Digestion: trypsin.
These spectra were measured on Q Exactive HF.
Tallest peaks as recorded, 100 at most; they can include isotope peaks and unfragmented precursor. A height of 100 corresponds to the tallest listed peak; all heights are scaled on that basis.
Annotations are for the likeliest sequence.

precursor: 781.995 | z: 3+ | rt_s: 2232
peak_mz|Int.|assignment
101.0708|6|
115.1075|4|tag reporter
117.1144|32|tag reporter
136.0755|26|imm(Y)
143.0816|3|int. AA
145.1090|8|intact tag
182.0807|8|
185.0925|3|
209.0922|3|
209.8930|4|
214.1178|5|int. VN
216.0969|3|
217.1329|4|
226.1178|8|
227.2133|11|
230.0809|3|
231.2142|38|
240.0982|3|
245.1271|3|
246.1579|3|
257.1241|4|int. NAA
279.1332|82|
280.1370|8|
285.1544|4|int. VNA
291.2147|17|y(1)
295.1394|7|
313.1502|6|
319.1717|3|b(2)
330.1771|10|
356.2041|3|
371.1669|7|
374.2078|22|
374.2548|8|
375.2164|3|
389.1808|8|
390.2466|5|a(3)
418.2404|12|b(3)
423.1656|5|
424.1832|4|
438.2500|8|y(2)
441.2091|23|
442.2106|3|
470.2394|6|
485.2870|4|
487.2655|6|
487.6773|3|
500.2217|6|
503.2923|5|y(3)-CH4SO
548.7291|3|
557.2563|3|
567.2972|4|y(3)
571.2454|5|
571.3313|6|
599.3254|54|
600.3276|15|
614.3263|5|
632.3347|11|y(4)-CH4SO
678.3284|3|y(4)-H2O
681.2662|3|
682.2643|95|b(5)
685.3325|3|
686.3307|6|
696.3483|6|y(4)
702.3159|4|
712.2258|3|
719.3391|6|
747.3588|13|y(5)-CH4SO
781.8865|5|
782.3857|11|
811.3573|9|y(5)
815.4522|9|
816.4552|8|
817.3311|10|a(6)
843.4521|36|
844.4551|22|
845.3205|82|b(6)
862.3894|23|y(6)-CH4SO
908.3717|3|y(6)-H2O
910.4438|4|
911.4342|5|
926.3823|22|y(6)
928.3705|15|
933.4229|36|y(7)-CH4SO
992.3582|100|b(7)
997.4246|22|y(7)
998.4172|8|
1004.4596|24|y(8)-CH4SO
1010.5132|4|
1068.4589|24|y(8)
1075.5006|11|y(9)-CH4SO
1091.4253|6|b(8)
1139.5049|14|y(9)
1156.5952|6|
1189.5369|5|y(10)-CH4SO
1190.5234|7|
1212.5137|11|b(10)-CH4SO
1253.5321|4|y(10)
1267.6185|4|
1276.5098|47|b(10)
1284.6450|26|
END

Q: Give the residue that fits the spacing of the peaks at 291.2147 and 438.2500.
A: Between the peaks lies a gap of 147.0353, matching methionine (M) with oxidation, for which the residue mass is 147.0354.

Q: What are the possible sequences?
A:
- [iTRAQ4plex]-SSVC[Methylthio]DYM[Oxidation]VNAAADDEEM[Oxidation]K[iTRAQ4plex] (0.99)

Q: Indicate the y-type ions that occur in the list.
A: y1, y2, y3, y4, y5, y6, y7, y8, y9 and y10.

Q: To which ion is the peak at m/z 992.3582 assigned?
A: At m/z 992.3582 the ion is b(7), which denotes the first 7 residues (SSVCDYM), charge 1+.

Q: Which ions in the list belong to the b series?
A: b2, b3, b5, b6, b7, b8 and b10.

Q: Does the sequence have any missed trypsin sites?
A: No missed cleavages.